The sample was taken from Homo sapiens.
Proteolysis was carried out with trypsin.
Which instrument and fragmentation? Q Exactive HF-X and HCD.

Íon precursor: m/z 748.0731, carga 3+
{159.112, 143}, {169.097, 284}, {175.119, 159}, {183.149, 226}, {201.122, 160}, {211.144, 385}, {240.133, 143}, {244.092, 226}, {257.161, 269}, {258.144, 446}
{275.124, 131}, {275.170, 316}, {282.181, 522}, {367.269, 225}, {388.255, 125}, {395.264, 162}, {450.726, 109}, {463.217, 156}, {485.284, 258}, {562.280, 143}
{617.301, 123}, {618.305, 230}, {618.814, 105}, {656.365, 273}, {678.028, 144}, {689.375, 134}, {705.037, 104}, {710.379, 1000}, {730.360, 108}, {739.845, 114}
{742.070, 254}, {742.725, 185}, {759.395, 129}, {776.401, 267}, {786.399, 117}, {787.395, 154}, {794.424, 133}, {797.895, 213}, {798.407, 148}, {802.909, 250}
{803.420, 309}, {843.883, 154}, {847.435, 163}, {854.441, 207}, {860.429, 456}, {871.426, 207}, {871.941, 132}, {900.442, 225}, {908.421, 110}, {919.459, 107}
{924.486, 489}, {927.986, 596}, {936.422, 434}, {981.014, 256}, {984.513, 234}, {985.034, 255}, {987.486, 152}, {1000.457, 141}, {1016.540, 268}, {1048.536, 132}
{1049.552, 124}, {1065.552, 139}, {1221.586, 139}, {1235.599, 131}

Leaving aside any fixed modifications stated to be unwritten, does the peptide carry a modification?
Nope.

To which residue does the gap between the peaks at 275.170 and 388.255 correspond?
The residue mass of leucine or isoleucine (L/I) is 113.084, which matches the gap of 113.085.

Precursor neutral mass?
In daltons, 2241.197, from (m/z − 1.00728) × 3.

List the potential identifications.
LPALKDSPTQEREELFIQK (0.99)

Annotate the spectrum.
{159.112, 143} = n/a, {169.097, 284} = int(PA), {175.119, 159} = n/a, {183.149, 226} = a2, {201.122, 160} = n/a, {211.144, 385} = b2, {240.133, 143} = n/a, {244.092, 226} = n/a, {257.161, 269} = y2-H2O, {258.144, 446} = y2-NH3
{275.124, 131} = n/a, {275.170, 316} = y2, {282.181, 522} = b3, {367.269, 225} = a4, {388.255, 125} = y3, {395.264, 162} = b4, {450.726, 109} = n/a, {463.217, 156} = n/a, {485.284, 258} = n/a, {562.280, 143} = n/a
{617.301, 123} = n/a, {618.305, 230} = n/a, {618.814, 105} = n/a, {656.365, 273} = n/a, {678.028, 144} = y17 3+, {689.375, 134} = n/a, {705.037, 104} = n/a, {710.379, 1000} = y18 3+, {730.360, 108} = n/a, {739.845, 114} = n/a
{742.070, 254} = prec-H2O 3+, {742.725, 185} = n/a, {759.395, 129} = y12 2+, {776.401, 267} = n/a, {786.399, 117} = n/a, {787.395, 154} = n/a, {794.424, 133} = n/a, {797.895, 213} = b14 2+, {798.407, 148} = n/a, {802.909, 250} = y13 2+
{803.420, 309} = n/a, {843.883, 154} = n/a, {847.435, 163} = n/a, {854.441, 207} = b15 2+, {860.429, 456} = y14 2+, {871.426, 207} = n/a, {871.941, 132} = n/a, {900.442, 225} = n/a, {908.421, 110} = n/a, {919.459, 107} = b16-NH3 2+
{924.486, 489} = y15 2+, {927.986, 596} = b16 2+, {936.422, 434} = n/a, {981.014, 256} = y16 2+, {984.513, 234} = b17 2+, {985.034, 255} = n/a, {987.486, 152} = n/a, {1000.457, 141} = n/a, {1016.540, 268} = y17 2+, {1048.536, 132} = b18 2+
{1049.552, 124} = n/a, {1065.552, 139} = n/a, {1221.586, 139} = n/a, {1235.599, 131} = n/a